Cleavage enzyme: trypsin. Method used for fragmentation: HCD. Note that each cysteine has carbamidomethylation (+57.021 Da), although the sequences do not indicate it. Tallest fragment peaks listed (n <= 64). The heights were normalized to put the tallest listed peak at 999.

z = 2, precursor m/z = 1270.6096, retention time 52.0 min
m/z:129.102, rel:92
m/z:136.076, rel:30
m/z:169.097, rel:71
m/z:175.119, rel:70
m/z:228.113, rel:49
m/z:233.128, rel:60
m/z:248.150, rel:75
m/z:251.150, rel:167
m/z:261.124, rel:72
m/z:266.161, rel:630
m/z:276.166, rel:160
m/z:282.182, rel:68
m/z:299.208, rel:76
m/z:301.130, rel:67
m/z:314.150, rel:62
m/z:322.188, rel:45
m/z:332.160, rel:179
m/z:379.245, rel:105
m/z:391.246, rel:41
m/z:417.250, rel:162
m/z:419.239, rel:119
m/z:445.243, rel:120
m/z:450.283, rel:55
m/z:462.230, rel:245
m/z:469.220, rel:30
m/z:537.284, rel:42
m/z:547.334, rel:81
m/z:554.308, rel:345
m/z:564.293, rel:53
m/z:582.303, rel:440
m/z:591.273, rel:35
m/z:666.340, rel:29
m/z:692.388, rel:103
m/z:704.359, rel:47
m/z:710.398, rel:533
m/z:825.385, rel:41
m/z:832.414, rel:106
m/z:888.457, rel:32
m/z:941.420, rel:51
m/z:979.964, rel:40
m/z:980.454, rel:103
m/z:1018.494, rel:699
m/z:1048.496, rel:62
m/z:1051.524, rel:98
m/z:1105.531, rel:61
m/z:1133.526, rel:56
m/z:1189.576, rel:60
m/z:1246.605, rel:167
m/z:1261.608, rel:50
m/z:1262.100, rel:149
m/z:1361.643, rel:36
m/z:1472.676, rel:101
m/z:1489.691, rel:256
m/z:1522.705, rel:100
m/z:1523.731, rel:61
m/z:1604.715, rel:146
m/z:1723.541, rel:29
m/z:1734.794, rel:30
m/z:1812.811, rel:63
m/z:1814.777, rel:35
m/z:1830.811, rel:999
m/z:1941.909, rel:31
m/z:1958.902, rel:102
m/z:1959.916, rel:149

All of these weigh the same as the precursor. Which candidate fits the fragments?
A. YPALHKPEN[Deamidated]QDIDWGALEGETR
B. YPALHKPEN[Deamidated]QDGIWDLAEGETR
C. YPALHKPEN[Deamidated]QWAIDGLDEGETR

The peptide is YPALHKPEN[Deamidated]QDIDWGALEGETR (A).

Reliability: near certain
Peak annotations: [(136.076, "Imm-Y"), (169.097, "int PA"), (175.119, "y_1"), (233.128, "a_2"), (251.150, "int LH"), (261.124, "b_2"), (266.161, "int HK"), (276.166, "y_2"), (282.182, "int PAL"), (314.150, "b_3-H2O"), (322.188, "int ALH"), (332.160, "b_3"), (379.245, "int LHK"), (417.250, "a_4"), (419.239, "int PALH"), (445.243, "b_4"), (450.283, "int ALHK"), (462.230, "y_4"), (547.334, "int PALHK"), (554.308, "a_5"), (564.293, "b_5-H2O"), (582.303, "b_5"), (591.273, "y_5"), (692.388, "b_6-H2O"), (704.359, "y_6"), (710.398, "b_6"), (832.414, "y_8"), (979.964, "y_17++"), (1018.494, "y_9"), (1048.496, "y_18++"), (1051.524, "b_9"), (1133.526, "y_10"), (1246.605, "y_11"), (1261.608, "precursor-H2O++"), (1262.100, "precursor-NH3++"), (1361.643, "y_12"), (1472.676, "y_13-NH3"), (1489.691, "y_13"), (1522.705, "b_13"), (1604.715, "y_14"), (1812.811, "y_16-H2O"), (1830.811, "y_16"), (1958.902, "y_17"), (1959.916, "y_17 M+1")]